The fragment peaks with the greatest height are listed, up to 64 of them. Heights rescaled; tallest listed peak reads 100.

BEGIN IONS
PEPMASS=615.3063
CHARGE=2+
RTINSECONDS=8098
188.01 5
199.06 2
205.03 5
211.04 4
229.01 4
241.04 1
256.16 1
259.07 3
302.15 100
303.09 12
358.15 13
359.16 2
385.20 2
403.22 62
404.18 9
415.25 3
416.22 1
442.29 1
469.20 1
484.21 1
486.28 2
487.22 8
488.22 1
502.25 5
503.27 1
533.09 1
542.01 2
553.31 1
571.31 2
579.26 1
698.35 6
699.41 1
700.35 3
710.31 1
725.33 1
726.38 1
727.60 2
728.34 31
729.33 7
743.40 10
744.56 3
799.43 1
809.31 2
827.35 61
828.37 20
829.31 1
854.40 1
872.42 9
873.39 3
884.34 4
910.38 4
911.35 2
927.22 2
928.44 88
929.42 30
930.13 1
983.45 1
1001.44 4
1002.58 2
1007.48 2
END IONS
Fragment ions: y1 = 205.03, y2 = 302.15, y3 = 403.22, y4 = 502.25, y6 = 743.40, y7 = 872.42, y8 = 1001.44, b2 = 229.01, b3 = 358.15, b4 = 487.22, b6 = 728.34, b7 = 827.35, b8 = 928.44, y1-NH3 = 188.01, y3-H2O = 385.20, b2-H2O = 211.04, b7-H2O = 809.31, b8-H2O = 910.38, a6 = 700.35, b3 iso1 = 359.16, y3 iso1 = 404.18, b4 iso1 = 488.22, y4 iso1 = 503.27, b6 iso1 = 729.33, y6 iso1 = 744.56, b7 iso1 = 828.37, y7 iso1 = 873.39, b8 iso1 = 929.42, y8 iso1 = 1002.58
Possible peptides:
1. (+42.01)-SVEEQIVTPW (99%)
Formula: C56H84N12O19
Precursor mass error: +0.4 ppm
Species: Schizosaccharomyces pombe
Precursor neutral mass: 1228.598 Da
Order not shown by the fragments: S1-V2, Q5-I6

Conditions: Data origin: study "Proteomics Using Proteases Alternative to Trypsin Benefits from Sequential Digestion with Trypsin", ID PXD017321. The sample was prepared from Schizosaccharomyces pombe OY26. Sample details: strain: oy26; material: whole cell lysate; extract: in-gel digest with AspN. Enzymatic digestion was performed using Asp-N. MS instrument: LTQ Orbitrap Elite | fragmentation: CID. Fragment m/z values are accurate only to about 0.5.